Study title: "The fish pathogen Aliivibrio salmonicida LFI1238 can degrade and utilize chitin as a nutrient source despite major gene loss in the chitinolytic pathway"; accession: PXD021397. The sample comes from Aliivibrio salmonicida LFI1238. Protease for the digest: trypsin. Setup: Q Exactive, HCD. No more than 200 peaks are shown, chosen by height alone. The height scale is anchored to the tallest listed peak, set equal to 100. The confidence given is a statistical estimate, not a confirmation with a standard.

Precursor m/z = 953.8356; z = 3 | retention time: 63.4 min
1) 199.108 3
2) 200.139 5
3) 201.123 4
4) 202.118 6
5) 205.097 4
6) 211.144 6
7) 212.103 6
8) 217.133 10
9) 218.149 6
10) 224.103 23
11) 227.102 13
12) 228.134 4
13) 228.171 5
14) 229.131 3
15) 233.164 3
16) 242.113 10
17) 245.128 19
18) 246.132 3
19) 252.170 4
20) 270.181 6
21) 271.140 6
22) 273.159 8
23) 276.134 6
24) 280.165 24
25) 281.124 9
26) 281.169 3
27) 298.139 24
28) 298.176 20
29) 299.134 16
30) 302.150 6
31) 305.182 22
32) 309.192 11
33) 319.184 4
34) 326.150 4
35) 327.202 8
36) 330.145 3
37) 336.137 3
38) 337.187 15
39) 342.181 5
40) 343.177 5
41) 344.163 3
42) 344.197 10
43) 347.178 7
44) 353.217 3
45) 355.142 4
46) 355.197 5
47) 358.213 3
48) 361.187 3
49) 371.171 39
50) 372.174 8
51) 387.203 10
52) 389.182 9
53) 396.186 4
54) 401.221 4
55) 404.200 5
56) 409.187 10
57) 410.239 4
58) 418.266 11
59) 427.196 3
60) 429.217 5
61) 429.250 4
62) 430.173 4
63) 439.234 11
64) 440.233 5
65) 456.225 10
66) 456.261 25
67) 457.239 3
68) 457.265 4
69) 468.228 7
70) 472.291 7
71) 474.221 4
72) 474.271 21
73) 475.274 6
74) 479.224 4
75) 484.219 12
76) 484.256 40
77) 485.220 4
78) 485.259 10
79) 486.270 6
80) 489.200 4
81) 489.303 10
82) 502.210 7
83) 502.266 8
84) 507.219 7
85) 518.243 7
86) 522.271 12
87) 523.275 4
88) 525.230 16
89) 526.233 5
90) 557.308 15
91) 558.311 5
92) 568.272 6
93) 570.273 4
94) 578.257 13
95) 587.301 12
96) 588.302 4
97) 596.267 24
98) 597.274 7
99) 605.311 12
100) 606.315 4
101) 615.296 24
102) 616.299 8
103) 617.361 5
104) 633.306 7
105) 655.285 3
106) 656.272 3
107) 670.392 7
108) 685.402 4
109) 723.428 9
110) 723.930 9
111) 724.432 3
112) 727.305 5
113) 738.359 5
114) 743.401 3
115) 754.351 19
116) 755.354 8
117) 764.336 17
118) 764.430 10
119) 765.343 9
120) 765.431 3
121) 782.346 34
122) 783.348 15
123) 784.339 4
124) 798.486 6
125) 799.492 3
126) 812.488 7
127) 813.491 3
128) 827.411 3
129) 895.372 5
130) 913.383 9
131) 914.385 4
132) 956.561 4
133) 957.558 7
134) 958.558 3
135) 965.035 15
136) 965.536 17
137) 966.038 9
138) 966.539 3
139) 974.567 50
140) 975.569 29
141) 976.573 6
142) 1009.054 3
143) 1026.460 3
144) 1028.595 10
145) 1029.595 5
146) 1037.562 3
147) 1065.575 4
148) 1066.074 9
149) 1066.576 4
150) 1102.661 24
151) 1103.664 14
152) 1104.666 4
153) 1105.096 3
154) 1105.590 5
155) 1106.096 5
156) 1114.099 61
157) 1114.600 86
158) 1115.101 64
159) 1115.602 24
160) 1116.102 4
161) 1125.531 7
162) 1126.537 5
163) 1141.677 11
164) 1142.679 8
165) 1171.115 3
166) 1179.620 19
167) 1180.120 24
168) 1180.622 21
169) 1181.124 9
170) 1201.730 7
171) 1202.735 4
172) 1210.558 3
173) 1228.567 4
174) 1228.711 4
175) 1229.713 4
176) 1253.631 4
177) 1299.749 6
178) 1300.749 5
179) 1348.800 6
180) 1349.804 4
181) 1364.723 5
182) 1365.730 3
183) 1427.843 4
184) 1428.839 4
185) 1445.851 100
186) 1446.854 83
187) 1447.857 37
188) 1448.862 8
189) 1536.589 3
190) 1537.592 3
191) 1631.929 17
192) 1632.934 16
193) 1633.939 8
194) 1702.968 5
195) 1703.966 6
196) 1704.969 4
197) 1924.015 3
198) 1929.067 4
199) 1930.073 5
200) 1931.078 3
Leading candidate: FGPSIMPGGSPEAWPFVKPIFQAISAK
Est. probability: 0.99
PTMs: none; Molecular formula: C137H203N31O34S; Precursor error: +0.7 ppm; Explained intensity: 70%; Bond coverage: 20 of 26; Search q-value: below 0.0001; From protein: 6-phosphogluconate dehydrogenase, decarboxylating (gnd, B6ERV5); Protein positions: 136-162; Organism: Aliivibrio salmonicida; Order taken from the database: F1-G2, G8-S10, P11-E12, P19-I20, A26-K27
Annotation: 218.149 y2 | 305.182 y3 | 418.266 y4 | 489.303 y5 | 617.361 y6 | 764.430 y7 | 974.567 y9 | 1102.661 y10 | 1201.730 y11 | 1348.800 y12 | 1445.851 y13 | 723.428 y13++ | 1631.929 y14 | 1702.968 y15 | 1929.067 y17 | 965.035 y17++ | 1065.575 y20++ | 1114.099 y21++ | 1179.620 y22++ | 205.097 b2 | 302.150 b3 | 389.182 b4 | 502.266 b5 | 633.306 b6 | 1228.567 b13 | 200.139 y2-H2O | 201.123 y2-NH3 | 956.561 y9-H2O | 1427.843 y13-H2O | 1105.096 y21-H2O++ | 1105.590 y21-NH3++ | 1171.115 y22-NH3++ | 371.171 b4-H2O | 484.256 b5-H2O | 615.296 b6-H2O | 1210.558 b13-H2O | 361.187 a4 | 474.271 a5 | 605.311 a6 | 199.108 int. PE-CO | 211.144 int. PI | 212.103 int. PGG | 217.133 int. PF-CO | 224.103 int. GPS-H2O | 227.102 int. PE | 228.171 int. VK | 242.113 int. GPS | 245.128 int. PF | 276.134 int. FQ | 280.165 int. PSI-H2O | 298.139 int. PEA | 298.176 int. PSI | 299.134 int. PGGS | 342.181 int. IMP | 344.197 int. PFV | 355.197 int. GPSI | 358.213 int. PIF | 396.186 int. PGGSP | 429.217 int. PSIM | 472.291 int. PFVK | 484.219 int. PEAW | 486.270 int. PIFQ | 525.230 int. PGGSPE | 557.308 int. PIFQA | 670.392 int. PIFQAI | 246.132 int. PF 13C | 281.169 int. PSI-H2O 13C | 372.174 b4-H2O 13C | 475.274 a5 13C | 485.220 int. PEAW 13C | 485.259 b5-H2O 13C | 526.233 int. PGGSPE 13C | 558.311 int. PIFQA 13C | 606.315 a6 13C | 616.299 b6-H2O 13C | 723.930 y13++ 13C | 724.432 y13++ 13C2 | 765.431 y7 13C | 965.536 y17++ 13C | 966.038 y17++ 13C2 | 966.539 y17++ 13C3 | 975.569 y9 13C | 976.573 y9 13C2 | 1066.074 y20++ 13C | 1066.576 y20++ 13C2 | 1103.664 y10 13C | 1104.666 y10 13C2 | 1106.096 y21-NH3++ 13C | 1114.600 y21++ 13C | 1115.101 y21++ 13C2 | 1115.602 y21++ 13C3 | 1180.120 y22++ 13C | 1180.622 y22++ 13C2 | 1181.124 y22++ 13C3 | 1202.735 y11 13C | 1349.804 y12 13C | 1428.839 y13-H2O 13C | 1446.854 y13 13C | 1447.857 y13 13C2 | 1448.862 y13 13C3 | 1632.934 y14 13C | 1633.939 y14 13C2 | 1703.966 y15 13C | 1704.969 y15 13C2 | 1930.073 y17 13C | 1931.078 y17 13C2